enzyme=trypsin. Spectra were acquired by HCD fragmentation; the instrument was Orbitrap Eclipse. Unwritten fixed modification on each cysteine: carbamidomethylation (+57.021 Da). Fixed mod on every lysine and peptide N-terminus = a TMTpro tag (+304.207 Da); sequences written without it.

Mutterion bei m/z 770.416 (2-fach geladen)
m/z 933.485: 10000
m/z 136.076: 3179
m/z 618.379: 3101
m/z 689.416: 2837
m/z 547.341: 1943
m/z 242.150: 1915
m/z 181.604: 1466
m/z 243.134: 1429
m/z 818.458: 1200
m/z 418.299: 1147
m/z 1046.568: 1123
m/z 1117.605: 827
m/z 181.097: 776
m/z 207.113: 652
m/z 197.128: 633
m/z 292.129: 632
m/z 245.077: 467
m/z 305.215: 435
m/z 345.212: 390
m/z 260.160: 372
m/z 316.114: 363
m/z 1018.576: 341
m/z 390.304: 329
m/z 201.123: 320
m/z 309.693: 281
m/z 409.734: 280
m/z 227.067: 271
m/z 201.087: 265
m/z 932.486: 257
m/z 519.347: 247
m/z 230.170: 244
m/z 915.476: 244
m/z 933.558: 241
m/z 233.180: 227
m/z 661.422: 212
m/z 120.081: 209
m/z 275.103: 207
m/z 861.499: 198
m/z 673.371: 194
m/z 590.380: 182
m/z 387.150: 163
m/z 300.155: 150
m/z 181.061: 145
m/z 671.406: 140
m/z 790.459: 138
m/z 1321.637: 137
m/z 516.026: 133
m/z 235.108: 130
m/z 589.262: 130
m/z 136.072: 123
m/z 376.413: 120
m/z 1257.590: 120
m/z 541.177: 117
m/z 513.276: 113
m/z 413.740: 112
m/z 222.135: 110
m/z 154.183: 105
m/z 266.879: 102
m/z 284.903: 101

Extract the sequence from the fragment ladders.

The precursor at m/z 770.416 with charge 2+ has a neutral mass of 1538.817 Da.

With a proton (1.007) as the starting point, the b ladder from the N-terminus reads:
b1 418.299: +417.292 = L/I with the terminal +304.21
b2 547.341: +129.042 = E
b3 618.379: +71.038 = A
b4 689.416: +71.037 = A
b5 818.458: +129.042 = E
b6 933.485: +115.027 = D
b7 1046.568: +113.083 = L/I
b8 1117.605: +71.037 = A
Remaining mass between the last b ion and MH+ - H2O: 404.21 = a gap, left open

From these steps alone: LEAAEDLA<404.21>. L stands for leucine or isoleucine, which have the same mass.

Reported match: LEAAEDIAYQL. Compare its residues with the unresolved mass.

The gap of 404.21 is YQL, calculated 404.206.
The whole peptide comes to 1538.815 Da, against 1538.817 measured.

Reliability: 99%
Peak assignments: 260.160 y2+, 418.299 b1+, 547.341 b2+, 618.379 b3+, 689.416 b4+, 818.458 b5+, 933.485 b6+, 1046.568 b7+, 1117.605 b8+, 242.150 y2-H2O+, 243.134 y2-NH3+, 671.406 b4-H2O+, 915.476 b6-H2O+, 390.304 a1+, 519.347 a2+, 590.380 a3+, 661.422 a4+, 790.459 a5+, 1018.576 a7+, 201.087 internal EA, 207.113 internal AY-CO, 227.067 internal ED-H2O, 235.108 internal AY, 245.077 internal ED, 292.129 internal YQ, 300.155 internal DIA, 316.114 internal AED, 387.150 internal AAED, 136.076 immonium Y, 305.215 cleaved tag